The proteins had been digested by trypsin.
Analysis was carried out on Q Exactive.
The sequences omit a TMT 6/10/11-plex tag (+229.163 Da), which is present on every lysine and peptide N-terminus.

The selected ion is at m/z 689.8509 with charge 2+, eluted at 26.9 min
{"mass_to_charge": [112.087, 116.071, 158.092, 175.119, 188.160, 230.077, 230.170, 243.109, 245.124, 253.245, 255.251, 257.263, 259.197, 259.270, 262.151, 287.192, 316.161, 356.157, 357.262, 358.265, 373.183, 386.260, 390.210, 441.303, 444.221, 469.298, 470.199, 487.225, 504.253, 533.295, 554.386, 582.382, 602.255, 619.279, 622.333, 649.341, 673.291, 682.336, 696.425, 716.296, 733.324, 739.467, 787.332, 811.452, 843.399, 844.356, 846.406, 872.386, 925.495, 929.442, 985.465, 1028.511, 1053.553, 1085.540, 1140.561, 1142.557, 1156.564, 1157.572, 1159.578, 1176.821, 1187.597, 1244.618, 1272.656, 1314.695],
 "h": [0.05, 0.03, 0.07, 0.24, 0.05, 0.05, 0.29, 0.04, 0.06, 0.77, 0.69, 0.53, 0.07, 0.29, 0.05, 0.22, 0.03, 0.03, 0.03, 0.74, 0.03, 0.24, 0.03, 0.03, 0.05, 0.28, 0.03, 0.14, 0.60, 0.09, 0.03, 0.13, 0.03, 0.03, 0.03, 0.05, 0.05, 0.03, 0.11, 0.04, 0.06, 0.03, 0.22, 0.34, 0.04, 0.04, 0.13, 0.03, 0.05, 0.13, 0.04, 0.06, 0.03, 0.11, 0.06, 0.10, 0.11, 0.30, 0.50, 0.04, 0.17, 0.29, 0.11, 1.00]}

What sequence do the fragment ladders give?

Precursor (2+) at m/z 689.8509: neutral mass 1377.687 Da.

For the y series, read from the C-terminus and start from water plus a proton (19.018):
y1 175.119: +156.101 = R
y2 262.151: +87.032 = S
y3 390.210: +128.059 = Q
y4 504.253: +114.043 = N
y5 619.279: +115.026 = D
y6 733.324: +114.045 = N
y7 846.406: +113.082 = L/I
From the last y ion to the whole peptide (MH+): 532.29 = a gap consistent with M(+15.99) + R, after taking off the terminal +229.16

Reading the b ions from the N-terminus, with a proton (1.007) as the start:
b1 287.192: +286.185 = G with the terminal +229.16
b2 386.260: +99.068 = V
b3 533.295: +147.035 = M(+15.99)

The peptide assignment is GVM[+15.9949]LNDNQSR, for which the calculated mass is 1377.687 Da. Note that the steps do not separate L from I.

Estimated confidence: 99%
Fragment matches: 112.087 -> immonium R-NH3; 158.092 -> y(1)-NH3; 175.119 -> y(1); 230.170 -> intact tag; 245.124 -> y(2)-NH3; 259.197 -> a(1); 262.151 -> y(2); 287.192 -> b(1); 358.265 -> a(2); 373.183 -> y(3)-NH3; 386.260 -> b(2); 390.210 -> y(3); 469.298 -> b(3)-CH4SO; 487.225 -> y(4)-NH3; 504.253 -> y(4); 533.295 -> b(3); 582.382 -> b(4)-CH4SO; 602.255 -> y(5)-NH3; 619.279 -> y(5); 696.425 -> b(5)-CH4SO; 716.296 -> y(6)-NH3; 733.324 -> y(6); 811.452 -> b(6)-CH4SO; 846.406 -> y(7); 925.495 -> b(7)-CH4SO; 929.442 -> y(8)-CH4SO; 1028.511 -> y(9)-CH4SO; 1053.553 -> b(8)-CH4SO